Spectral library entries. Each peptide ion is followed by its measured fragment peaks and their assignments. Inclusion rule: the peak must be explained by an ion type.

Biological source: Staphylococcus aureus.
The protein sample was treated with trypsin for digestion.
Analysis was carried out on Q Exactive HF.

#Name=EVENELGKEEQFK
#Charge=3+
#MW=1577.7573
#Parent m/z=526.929
120.0811/1.00 <F immonium>;129.1025/0.49 <y1-18>;147.1129/0.35 <y1>;130.0865/0.24 <y1-17>
201.1236/0.24 <a2>;294.1814/0.23 <y2>;865.4415/0.20 <y7>;680.3247/0.14 <y5>
211.1078/0.10 <b2-18>;355.1251/0.09 <internal-ENE-18>;405.2138/0.07 <y3-17>;551.2812/0.07 <y4>
978.5272/0.06 <y8>;433.2238/0.06 <y7^2>;808.4233/0.05 <y6>;373.1353/0.04 <internal-ENE>
Confidence: 99%